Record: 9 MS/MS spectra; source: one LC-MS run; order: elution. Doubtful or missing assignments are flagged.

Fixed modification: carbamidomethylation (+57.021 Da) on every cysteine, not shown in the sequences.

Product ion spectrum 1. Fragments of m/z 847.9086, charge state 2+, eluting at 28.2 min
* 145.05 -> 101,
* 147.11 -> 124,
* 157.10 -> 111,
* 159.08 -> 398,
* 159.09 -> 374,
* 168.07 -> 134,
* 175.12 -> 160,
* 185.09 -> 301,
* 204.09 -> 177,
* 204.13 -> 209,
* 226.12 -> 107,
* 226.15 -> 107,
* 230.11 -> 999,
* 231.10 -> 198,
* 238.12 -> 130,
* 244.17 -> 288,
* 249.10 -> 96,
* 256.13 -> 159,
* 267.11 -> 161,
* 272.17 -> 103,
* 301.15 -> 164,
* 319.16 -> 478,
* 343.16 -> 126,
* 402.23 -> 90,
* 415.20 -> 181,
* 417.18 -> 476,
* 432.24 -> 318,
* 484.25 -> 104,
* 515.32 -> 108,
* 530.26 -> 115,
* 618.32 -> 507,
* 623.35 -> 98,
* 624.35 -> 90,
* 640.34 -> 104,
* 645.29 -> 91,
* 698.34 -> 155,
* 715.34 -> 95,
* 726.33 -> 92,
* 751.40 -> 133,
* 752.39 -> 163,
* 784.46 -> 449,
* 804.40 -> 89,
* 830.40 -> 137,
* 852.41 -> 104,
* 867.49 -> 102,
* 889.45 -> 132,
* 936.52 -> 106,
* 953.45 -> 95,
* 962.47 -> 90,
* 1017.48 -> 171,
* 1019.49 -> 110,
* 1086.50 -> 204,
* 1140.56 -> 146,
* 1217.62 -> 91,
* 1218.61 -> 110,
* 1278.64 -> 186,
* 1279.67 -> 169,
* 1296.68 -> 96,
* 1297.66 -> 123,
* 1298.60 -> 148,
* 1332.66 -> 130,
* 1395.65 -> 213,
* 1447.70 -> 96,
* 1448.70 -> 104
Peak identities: 147.11 y1 | 244.17 y2 | 402.23 y4 | 515.32 y5 | 784.46 y8 | 159.08 b2 | 230.11 b3 | 301.15 b4 | 226.15 y2-H2O | 867.49 y9-H3PO4 | 1296.68 y14-H3PO4 | 238.12 internal APS-H2O | 256.13 internal APS | 343.16 internal PSAS
Candidate sequences:
#1 SAAAPSASST[Phospho]PTAIASPK: 35%
#2 SAAAPSAS[Phospho]STPTAIASPK: 25%
#3 SAAAPS[Phospho]ASSTPTAIASPK: 20%
#4 SAAAPSASS[Phospho]TPTAIASPK: 10%
From protein: Gamma-aminobutyric acid receptor subunit alpha-3 (Gabra3, P26049)
Position in protein: 418-435

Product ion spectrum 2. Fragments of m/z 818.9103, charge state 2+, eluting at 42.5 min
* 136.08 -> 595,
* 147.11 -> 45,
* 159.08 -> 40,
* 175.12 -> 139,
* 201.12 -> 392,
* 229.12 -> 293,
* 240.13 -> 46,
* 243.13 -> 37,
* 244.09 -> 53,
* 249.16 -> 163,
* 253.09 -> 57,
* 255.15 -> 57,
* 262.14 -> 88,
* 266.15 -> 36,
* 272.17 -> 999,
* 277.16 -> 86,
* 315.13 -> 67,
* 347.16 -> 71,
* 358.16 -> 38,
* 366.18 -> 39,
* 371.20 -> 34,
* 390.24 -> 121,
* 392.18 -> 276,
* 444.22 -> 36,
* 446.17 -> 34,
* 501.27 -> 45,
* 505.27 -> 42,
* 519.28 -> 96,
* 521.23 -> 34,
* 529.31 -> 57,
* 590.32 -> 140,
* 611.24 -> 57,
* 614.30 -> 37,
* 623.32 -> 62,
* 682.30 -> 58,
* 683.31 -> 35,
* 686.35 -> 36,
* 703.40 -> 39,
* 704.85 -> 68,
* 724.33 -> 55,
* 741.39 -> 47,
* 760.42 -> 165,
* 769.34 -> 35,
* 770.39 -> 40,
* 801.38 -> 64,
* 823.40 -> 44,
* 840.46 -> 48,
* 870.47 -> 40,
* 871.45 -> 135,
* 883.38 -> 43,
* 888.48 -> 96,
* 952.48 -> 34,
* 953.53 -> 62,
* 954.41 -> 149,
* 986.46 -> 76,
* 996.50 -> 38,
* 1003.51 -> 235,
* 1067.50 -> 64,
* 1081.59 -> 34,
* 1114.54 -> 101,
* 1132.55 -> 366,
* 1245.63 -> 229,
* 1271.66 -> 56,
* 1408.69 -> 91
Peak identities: 147.11 y1 | 262.14 y2 | 390.24 y3 | 519.28 y4 | 590.32 y5 | 703.40 y6 | 760.42 y7 | 888.48 y8 | 1003.51 y9 | 1132.55 y10 | 1245.63 y11 | 623.32 y11^2 | 1408.69 y12 | 704.85 y12^2 | 229.12 b2 | 392.18 b3 | 505.27 b4 | 501.27 y4-H2O | 870.47 y8-H2O | 871.45 y8-NH3 | 1114.54 y10-H2O | 201.12 a2 | 243.13 internal LE | 244.09 internal DQ | 249.16 internal LY-CO | 277.16 internal LY | 358.16 internal LED | 371.20 internal GLAE | 521.23 internal YLED | 136.08 imm(Y)
Candidate sequences:
#1 DLYLEDQGLAEKDK: 99%
Mods: none
From protein: Microtubule-associated protein 1A (Map1a, Q9QYR6)
Position in protein: 1419-1432
Order not shown by the fragments: D1-L2
Apparently also in the isolation window: DAQMVHSNALNEDTQDELGDPR, 3+, precursor 819.03. Ions: 175.12 y1 | 272.17 y2 | 315.13 b3 | 446.17 b4 | 682.30 b6 | 686.35 y6 | 801.38 y7 | 883.38 b8 | 954.41 b9 | 1067.50 b10

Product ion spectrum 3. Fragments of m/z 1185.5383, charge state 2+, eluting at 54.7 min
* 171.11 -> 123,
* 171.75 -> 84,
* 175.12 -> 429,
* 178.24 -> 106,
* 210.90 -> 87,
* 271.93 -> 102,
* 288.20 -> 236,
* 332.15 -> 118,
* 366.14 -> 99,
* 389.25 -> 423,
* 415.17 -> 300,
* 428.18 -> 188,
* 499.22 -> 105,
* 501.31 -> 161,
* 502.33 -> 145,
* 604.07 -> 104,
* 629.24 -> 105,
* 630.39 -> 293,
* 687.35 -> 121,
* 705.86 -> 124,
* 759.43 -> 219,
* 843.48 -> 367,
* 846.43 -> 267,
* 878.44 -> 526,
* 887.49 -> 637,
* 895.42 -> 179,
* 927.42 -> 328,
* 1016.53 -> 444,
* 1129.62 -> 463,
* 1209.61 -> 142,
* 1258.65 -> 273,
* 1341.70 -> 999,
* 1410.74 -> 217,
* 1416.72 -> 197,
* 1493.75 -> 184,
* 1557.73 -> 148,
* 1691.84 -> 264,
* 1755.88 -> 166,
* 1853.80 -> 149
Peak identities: 175.12 y1 | 288.20 y2 | 389.25 y3 | 502.33 y4 | 630.39 y5 | 759.43 y6 | 887.49 y7 | 1016.53 y8 | 1129.62 y9 | 1341.70 y11 | 927.42 y15^2 | 705.86 y12-H3PO4^2 | 878.44 y15-H3PO4^2 | 895.42 y15-CH4SO^2 | 428.18 b5-H2O | 499.22 b6-H2O
Candidate sequences:
#1 ETTGGAPTM[Oxidation]S[Phospho]PDLEQEQLTIR: 98%
Mods: oxidation on M9 and phosphorylation on S10
From protein: Reticulon-3 (Rtn3, Q9ES97)
Position in protein: 664-684
Order not shown by the fragments: E1-A6, P7-S10, P11-D12

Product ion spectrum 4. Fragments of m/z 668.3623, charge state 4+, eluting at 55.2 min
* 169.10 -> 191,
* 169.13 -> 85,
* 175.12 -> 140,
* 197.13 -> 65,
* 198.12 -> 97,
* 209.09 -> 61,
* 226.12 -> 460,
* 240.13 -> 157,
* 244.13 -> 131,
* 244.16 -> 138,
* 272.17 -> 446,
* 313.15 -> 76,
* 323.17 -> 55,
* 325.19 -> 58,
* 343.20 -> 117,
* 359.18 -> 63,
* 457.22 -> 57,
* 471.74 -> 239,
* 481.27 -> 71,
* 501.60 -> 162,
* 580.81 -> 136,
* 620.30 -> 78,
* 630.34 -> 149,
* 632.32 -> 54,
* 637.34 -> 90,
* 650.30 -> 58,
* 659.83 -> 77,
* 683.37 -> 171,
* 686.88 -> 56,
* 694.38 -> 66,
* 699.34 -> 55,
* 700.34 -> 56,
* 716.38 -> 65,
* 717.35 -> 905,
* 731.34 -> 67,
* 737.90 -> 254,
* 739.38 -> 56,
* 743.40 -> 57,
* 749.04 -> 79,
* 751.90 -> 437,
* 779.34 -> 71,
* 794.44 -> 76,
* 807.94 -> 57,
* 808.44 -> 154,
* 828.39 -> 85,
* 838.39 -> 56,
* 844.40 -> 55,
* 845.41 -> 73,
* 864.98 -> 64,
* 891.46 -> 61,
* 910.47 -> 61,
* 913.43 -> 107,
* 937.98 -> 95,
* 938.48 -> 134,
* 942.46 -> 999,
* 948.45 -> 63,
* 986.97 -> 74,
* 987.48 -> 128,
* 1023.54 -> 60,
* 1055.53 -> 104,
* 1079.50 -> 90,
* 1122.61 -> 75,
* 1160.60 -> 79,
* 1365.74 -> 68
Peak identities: 175.12 y1 | 620.30 y5 | 717.35 y6 | 359.18 y6^2 | 845.41 y7 | 942.46 y8 | 471.74 y8^2 | 1055.53 y9 | 244.13 b2 | 343.20 b3 | 1365.74 b12 | 683.37 b12^2 | 751.90 b13^2 | 501.60 b13^3 | 808.44 b14^2 | 864.98 b15^2 | 794.44 b21^3 | 699.34 y6-H2O | 828.39 y7-NH3 | 226.12 b2-H2O | 325.19 b3-H2O | 1122.61 b10-NH3 | 169.10 internal AP | 323.17 internal PQP
Candidate sequences:
#1 DKVLVLEDRAPEHIIPQPTQTDR: 99%
Mods: none
From protein: Microtubule-associated protein 1A (Map1a, Q9QYR6)
Position in protein: 1477-1499
Order not shown by the fragments: D1-K2, L4-E12, T19-T21

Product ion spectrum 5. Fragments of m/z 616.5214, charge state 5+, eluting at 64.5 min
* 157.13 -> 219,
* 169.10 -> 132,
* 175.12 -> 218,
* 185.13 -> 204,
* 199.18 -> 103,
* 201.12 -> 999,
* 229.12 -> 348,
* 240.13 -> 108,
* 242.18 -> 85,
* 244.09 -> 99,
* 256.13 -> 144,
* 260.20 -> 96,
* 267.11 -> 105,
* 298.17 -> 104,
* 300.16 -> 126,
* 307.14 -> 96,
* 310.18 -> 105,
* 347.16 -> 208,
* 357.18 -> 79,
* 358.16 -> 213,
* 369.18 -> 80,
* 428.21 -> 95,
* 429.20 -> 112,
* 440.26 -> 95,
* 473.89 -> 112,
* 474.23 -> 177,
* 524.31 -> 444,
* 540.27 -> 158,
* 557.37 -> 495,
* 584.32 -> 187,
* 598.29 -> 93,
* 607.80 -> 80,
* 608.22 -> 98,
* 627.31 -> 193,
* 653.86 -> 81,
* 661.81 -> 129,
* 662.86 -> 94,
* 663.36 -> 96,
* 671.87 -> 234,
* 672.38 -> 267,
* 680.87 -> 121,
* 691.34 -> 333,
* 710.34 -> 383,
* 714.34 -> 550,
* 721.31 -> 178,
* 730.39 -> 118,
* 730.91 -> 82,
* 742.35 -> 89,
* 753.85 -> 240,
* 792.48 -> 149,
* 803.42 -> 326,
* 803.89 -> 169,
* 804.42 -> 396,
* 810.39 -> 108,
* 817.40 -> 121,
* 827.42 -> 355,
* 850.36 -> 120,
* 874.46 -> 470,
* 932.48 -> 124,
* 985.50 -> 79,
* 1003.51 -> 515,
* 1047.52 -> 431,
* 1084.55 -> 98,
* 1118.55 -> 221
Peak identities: 175.12 y1 | 742.35 y6 | 428.21 y7^2 | 661.81 y12^2 | 710.34 y13^2 | 473.89 y13^3 | 753.85 y14^2 | 810.39 y15^2 | 1003.51 y19^2 | 267.11 b2 | 680.87 b14^2 | 730.39 b15^2 | 671.87 b14-H2O^2 | 474.23 y13^3 M+1
Candidate sequences:
#1 EHGAAGAIRPLVSTVISPSADGHLDHSLDR: 90%
Mods: none
From protein: D-ribitol-5-phosphate cytidylyltransferase (Crppa, Q5RJG7)
Position in protein: 174-203
Order not shown by the fragments: E1-H2, G3-L11, V12-T14, S19-H23, D25-D29

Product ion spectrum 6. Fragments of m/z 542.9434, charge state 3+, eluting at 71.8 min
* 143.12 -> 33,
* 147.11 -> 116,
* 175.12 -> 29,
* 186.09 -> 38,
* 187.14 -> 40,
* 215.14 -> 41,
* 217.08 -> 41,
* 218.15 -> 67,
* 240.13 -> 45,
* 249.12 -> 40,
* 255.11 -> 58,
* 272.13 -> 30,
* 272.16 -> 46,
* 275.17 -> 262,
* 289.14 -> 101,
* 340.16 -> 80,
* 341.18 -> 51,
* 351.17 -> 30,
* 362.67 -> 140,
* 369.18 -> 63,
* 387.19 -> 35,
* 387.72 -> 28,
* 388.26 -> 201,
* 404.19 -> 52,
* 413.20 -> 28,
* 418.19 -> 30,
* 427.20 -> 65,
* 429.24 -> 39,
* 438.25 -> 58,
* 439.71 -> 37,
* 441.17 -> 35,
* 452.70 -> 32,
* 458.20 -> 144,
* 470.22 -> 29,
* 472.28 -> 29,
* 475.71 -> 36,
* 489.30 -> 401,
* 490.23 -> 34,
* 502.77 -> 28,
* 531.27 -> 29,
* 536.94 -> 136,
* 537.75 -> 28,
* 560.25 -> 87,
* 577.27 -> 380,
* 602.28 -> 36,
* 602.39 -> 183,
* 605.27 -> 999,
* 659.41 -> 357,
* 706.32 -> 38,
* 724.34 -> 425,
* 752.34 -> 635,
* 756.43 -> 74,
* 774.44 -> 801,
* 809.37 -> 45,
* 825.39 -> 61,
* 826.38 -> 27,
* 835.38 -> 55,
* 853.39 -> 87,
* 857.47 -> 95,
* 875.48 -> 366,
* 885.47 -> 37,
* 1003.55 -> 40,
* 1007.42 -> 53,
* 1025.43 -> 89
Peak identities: 147.11 y1 | 275.17 y2 | 774.44 y6 | 387.72 y6^2 | 875.48 y7 | 438.25 y7^2 | 752.34 b6 | 853.39 b7 | 387.19 y3-NH3 | 756.43 y6-H2O | 857.47 y7-H2O | 429.24 y7-H2O^2 | 835.38 b7-H2O | 724.34 a6 | 825.39 a7 | 536.94 p-H2O^3 | 472.28 internal TLKE
Candidate sequences:
#1 AY[Phospho]PLNLTLKEEQK: 90%
Mods: phosphorylation on Y2
From protein: Pogo transposable element with KRAB domain (Pogk, Q80TC5)
Position in protein: 5-17
Order not shown by the fragments: A1-L6, L8-E11
Apparently also in the isolation window: DREGFFTNGLTLGAK, 3+, precursor 542.61. Ions: 218.15 y2 | 272.13 b2 | 388.26 y4 | 458.20 b4 | 489.30 y5 | 602.39 y6 | 605.27 b5 | 659.41 y7

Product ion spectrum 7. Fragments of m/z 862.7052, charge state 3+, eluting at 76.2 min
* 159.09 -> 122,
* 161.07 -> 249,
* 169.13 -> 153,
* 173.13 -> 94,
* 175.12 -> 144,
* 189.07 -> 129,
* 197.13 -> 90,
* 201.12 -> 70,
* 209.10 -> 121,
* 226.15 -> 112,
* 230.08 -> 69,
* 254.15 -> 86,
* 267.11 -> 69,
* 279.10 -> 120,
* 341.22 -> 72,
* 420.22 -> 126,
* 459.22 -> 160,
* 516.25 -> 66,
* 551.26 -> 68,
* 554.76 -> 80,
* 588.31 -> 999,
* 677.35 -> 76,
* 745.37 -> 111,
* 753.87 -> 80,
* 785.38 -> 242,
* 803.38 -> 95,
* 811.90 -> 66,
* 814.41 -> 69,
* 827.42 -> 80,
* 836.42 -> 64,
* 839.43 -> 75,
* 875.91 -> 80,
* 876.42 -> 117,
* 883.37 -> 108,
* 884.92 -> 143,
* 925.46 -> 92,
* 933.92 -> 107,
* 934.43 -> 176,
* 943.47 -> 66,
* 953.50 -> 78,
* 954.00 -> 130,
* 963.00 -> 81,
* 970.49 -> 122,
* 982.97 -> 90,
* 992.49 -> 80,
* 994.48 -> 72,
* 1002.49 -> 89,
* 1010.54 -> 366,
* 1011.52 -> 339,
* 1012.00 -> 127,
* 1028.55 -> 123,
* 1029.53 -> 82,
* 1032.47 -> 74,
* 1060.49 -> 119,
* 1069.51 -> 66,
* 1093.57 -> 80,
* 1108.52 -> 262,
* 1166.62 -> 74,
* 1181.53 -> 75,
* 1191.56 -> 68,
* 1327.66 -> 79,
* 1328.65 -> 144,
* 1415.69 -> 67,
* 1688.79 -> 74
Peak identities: 175.12 y1 | 420.22 y4 | 588.31 y6 | 883.37 y9 | 1108.52 y11 | 554.76 y11^2 | 933.92 y17^2 | 1060.49 y20^2 | 189.07 b2 | 785.38 y9-H3PO4 | 1010.54 y11-H3PO4 | 1191.56 y12-H3PO4 | 753.87 y15-H3PO4^2 | 884.92 y17-H3PO4^2 | 982.97 y19-H3PO4^2 | 803.38 b15-H3PO4^2 | 161.07 a2 | 169.13 internal PV-CO | 197.13 internal PV | 226.15 internal PK | 254.15 internal GPV | 279.10 internal YD | 459.22 internal PVFD
Candidate sequences:
#1 GMYDGPVFDLTTT[Phospho]PKGGT[Phospho]PAGSTR: 70%
#2 GMYDGPVFDLT[Phospho]TTPKGGT[Phospho]PAGSTR: 15%
From protein: Dihydropyrimidinase-related protein 3 (Dpysl3, Q62188)
Position in protein: 497-520

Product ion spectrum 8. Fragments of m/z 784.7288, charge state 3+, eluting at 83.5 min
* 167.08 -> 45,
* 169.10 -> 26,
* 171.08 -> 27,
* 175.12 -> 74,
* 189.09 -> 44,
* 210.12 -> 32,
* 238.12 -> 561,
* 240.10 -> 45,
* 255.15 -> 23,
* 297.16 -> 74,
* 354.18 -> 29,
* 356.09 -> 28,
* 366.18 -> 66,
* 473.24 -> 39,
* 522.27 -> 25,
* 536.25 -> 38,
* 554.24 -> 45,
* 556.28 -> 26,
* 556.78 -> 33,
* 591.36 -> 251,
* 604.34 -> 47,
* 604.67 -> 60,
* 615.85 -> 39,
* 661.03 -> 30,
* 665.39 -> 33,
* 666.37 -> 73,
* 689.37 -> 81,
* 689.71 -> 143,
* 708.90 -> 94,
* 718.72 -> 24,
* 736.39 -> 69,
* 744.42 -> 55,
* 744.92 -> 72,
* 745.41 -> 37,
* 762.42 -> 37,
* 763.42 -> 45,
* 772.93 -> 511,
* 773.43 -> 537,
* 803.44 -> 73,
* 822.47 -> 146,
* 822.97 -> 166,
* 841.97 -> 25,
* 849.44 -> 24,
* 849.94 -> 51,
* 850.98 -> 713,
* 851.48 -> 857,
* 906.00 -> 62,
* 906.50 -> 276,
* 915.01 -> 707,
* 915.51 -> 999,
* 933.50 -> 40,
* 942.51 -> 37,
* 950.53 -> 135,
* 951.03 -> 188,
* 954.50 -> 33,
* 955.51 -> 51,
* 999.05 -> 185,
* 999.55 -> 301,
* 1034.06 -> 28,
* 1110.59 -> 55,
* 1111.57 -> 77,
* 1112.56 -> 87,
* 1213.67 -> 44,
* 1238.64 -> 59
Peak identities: 175.12 y1 | 591.36 y5 | 803.44 y7 | 615.85 y11^2 | 665.39 y12^2 | 708.90 y13^2 | 744.42 y14^2 | 772.93 y15^2 | 822.47 y16^2 | 850.98 y17^2 | 915.01 y18^2 | 950.53 y19^2 | 999.05 y20^2 | 666.37 y20^3 | 189.09 b2 | 356.09 b3 | 942.51 y8-NH3 | 1213.67 y11-NH3 | 841.97 y17-H2O^2 | 906.00 y18-H2O^2 | 906.50 y18-NH3^2 | 171.08 b2-H2O | 169.10 internal PA | 297.16 internal PAQ | 354.18 internal PAQG | 744.92 y14^2 M+1 | 773.43 y15^2 M+1 | 822.97 y16^2 M+1 | 851.48 y17^2 M+1 | 915.51 y18^2 M+1 | 951.03 y19^2 M+1 | 999.55 y20^2 M+1
Candidate sequences:
#1 TSS[Phospho]PAQGVGASVSALRPDLGFVR: 90%
Mods: phosphorylation on S3
From protein: Plasmolipin (Pllp, Q9DCU2)
Position in protein: 12-34
Order not shown by the fragments: T1-S2, S13-R16, P17-D18, L19-V22

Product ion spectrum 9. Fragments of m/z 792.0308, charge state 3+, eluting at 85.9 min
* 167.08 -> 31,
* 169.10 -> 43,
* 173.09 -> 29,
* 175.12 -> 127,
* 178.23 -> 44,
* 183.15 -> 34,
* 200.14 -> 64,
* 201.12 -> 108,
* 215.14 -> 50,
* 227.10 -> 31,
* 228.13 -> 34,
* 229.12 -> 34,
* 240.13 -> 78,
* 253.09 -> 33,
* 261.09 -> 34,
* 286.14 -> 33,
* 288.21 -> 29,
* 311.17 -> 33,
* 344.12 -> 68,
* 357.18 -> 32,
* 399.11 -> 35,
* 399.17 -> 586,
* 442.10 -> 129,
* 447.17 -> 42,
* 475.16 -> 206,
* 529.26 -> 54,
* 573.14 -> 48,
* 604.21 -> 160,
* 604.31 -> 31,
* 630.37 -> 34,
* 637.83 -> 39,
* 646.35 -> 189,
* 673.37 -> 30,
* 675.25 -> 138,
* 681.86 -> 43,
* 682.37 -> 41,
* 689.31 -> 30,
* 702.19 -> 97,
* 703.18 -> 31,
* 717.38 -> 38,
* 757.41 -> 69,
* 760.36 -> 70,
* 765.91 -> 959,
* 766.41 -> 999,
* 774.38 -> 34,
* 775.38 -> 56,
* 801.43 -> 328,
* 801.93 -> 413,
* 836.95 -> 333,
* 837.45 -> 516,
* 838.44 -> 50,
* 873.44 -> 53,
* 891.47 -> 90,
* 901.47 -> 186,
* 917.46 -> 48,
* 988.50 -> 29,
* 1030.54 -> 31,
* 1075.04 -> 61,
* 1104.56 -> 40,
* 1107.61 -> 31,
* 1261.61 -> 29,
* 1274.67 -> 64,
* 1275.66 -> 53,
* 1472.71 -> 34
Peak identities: 175.12 y1 | 891.47 y8 | 646.35 y11^2 | 717.38 y13^2 | 765.91 y14^2 | 801.43 y15^2 | 836.95 y16^2 | 901.47 y17^2 | 442.10 b3 | 573.14 b4 | 702.19 b5 | 1030.54 y9-NH3 | 1274.67 y11-NH3 | 637.83 y11-NH3^2 | 757.41 y14-NH3^2 | 344.12 b3-H3PO4 | 475.16 b4-H3PO4 | 604.21 b5-H3PO4 | 675.25 b6-H3PO4 | 169.10 internal AP | 201.12 internal LS | 240.13 internal AAP | 261.09 internal ME | 311.17 internal AAPA | 766.41 y14^2 M+1 | 801.93 y15^2 M+1 | 837.45 y16^2 M+1
Candidate sequences:
#1 [Gln->pyro-Glu]-QYS[Phospho]MEAAPAAPFRPSQGFLSR: 99%
Mods: cyclisation to pyroglutamate on the N-terminus and phosphorylation on S3
From protein: Ras/Rap GTPase-activating protein SynGAP (Syngap1, F6SEU4)
Position in protein: 115-135
Order not shown by the fragments: Q1-S3, P11-R13, P14-S20

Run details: Source species: Mus musculus. Proteolytic enzyme: trypsin. Instrument: Orbitrap Fusion Lumos (fragmentation by HCD).